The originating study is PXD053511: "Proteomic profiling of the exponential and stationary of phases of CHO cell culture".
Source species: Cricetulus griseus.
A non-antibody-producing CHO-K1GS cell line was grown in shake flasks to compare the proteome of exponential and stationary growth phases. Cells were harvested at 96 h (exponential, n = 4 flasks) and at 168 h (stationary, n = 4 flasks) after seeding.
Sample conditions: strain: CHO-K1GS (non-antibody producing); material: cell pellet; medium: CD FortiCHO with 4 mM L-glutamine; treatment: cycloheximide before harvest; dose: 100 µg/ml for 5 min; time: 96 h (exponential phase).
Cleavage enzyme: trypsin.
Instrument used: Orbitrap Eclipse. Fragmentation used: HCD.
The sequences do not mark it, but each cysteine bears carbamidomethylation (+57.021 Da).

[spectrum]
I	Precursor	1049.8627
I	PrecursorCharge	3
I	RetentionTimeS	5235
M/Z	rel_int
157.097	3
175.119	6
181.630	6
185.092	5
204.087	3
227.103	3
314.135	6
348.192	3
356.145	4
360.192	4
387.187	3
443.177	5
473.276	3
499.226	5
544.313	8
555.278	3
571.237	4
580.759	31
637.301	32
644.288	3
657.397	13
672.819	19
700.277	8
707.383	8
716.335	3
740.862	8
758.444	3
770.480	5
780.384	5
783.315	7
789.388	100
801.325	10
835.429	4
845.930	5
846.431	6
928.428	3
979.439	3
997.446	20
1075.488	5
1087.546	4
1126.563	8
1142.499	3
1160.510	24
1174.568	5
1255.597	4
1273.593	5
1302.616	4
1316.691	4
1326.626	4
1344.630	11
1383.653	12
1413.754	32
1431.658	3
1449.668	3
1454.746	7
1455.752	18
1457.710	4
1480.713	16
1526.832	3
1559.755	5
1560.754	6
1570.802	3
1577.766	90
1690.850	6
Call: PSEEGAETPVYLALLPPGAEGPHGQFVQEK
Assignment confidence: 0.40
Could also be: SPEEGAETPVYLALLPPGAEGPHGQFVQEK (0.35); anything else (0.25)
Fragment ions (first sequence): y7 (835.429) | y10 (1126.563) | y11 (1255.597) | y13 (1383.653) | y14 (1480.713) | y14++ (740.862) | y15 (1577.766) | y15++ (789.388) | y16 (1690.850) | y16++ (845.930) | b2 (185.092) | b3 (314.135) | b4 (443.177) | b6 (571.237) | b7 (700.277) | b8 (801.325) | b10 (997.446) | b11 (1160.510) | b12 (1273.593) | b13 (1344.630) | b14 (1457.710) | b15 (1570.802) | y3-NH3 (387.187) | y15-H2O (1559.755) | y15-NH3 (1560.754) | y15-H2O++ (780.384) | b8-H2O (783.315) | b10-H2O (979.439) | b11-H2O (1142.499) | a2 (157.097) | int YLA (348.192) | int PVY (360.192) | int PVYL (473.276) | int PVYLA (544.313) | int PVYLAL (657.397) | y16++ isotope (846.431)